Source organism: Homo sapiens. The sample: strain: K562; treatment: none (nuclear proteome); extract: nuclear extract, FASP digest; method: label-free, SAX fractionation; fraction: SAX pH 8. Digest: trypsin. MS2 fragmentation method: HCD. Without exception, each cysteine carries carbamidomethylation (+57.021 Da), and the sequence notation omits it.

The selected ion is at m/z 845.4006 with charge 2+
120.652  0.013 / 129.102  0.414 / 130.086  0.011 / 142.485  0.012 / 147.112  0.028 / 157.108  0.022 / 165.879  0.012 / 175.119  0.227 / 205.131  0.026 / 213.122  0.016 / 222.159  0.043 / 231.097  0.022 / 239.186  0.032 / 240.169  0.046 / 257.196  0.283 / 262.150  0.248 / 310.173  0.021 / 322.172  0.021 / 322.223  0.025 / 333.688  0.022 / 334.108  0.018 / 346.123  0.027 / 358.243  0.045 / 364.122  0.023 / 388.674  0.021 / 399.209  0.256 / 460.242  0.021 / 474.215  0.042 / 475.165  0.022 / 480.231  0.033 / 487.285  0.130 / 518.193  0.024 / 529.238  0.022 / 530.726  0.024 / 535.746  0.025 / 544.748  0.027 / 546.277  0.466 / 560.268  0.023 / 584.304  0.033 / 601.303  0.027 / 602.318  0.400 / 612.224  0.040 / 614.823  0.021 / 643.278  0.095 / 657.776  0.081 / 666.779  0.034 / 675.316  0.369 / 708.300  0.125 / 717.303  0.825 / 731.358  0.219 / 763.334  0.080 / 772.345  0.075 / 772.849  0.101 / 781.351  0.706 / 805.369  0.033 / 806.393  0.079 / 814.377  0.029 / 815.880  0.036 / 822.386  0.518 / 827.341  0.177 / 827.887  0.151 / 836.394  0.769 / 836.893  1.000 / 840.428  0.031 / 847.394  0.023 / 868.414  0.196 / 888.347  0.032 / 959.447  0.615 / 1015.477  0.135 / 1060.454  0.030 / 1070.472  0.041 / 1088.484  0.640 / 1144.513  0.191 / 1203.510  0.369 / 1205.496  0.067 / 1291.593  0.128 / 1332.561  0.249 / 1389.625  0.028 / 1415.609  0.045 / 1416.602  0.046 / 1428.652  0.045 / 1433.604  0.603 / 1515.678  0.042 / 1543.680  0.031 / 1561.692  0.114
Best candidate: KKTEDEHFEFHSR
Confidence in the match: 99%
Elemental formula: C74H108N22O24
Calculated mass: 1688.7907 Da
Error: -2.4 ppm
Explained intensity: 86%
Cleavages seen: 12 of 12
Organism: Homo sapiens
Order taken from the database: none
Peaks accounted for: {"157.108": "y1-H2O", "175.119": "y1", "231.097": "TE internal", "239.186": "b2-H2O", "240.169": "b2-NH3", "257.196": "b2", "262.150": "y2", "346.123": "TED internal", "358.243": "b3", "399.209": "y3", "474.215": "KTED internal", "475.165": "TEDE internal", "480.231": "y7++", "487.285": "b4", "535.746": "y8-H2O++", "544.748": "y8++", "546.277": "y4", "584.304": "b5-H2O", "602.318": "b5", "657.776": "y10-H2O++", "666.779": "y10++", "675.316": "y5", "708.300": "y11-H2O++", "717.303": "y11++", "731.358": "b6", "772.345": "y12-H2O++", "772.849": "y12-NH3++", "781.351": "y12++", "805.369": "y6-NH3", "822.386": "y6", "836.394": "p-H2O++", "836.893": "p-NH3++", "868.414": "b7", "959.447": "y7", "1015.477": "b8", "1070.472": "y8-H2O", "1088.484": "y8", "1144.513": "b9", "1203.510": "y9", "1291.593": "b10", "1332.561": "y10", "1415.609": "y11-H2O", "1416.602": "y11-H2O isotope", "1428.652": "b11", "1433.604": "y11", "1515.678": "b12", "1543.680": "y12-H2O", "1561.692": "y12"}